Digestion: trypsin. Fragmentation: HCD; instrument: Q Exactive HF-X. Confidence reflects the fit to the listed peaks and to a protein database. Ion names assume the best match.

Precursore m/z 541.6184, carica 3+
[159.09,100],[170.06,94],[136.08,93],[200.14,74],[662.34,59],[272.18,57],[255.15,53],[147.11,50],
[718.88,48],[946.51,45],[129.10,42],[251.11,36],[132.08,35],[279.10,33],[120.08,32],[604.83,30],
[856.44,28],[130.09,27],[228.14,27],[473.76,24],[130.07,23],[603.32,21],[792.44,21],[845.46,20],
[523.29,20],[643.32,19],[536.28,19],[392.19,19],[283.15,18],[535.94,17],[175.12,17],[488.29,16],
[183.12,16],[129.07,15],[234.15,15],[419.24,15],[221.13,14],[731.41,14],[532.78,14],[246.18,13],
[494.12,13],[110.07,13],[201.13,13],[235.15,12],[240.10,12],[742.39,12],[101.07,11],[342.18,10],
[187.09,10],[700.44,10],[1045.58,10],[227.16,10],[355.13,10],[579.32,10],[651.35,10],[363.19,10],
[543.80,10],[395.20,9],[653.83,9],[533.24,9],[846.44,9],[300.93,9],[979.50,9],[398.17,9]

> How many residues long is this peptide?
A total of 13 residues.

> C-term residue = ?
It is lysine (K).

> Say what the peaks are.
101.07	imm Q
129.10	y1-H2O+
130.09	y1-NH3+
136.08	imm Y
147.11	y1+
159.09	imm W
183.12	internal VT-H2O
201.13	internal VT
246.18	y2+
251.11	internal DY-CO
272.18	a2+
279.10	internal DY
392.19	internal LDY
473.76	y8++
488.29	y4+
523.29	y9++
535.94	p-NH3+++
536.28	p-NH3+++ 13C
603.32	y5+
604.83	y10++
653.83	y11-NH3++
662.34	y11++
718.88	y12++
731.41	y6+
845.46	y7+
946.51	y8+
1045.58	y9+

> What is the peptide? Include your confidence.
WLDYVTNKDNQVK
Est. probability: 0.99
Not ruled out: nothing close
Probable co-eluting peptide: NLNVTFTM(ox)K (2+), giving b2+ 228.14, b3+ 342.18, y3+ 395.20, y5+ 643.32, y6+ 742.39, y7+ 856.44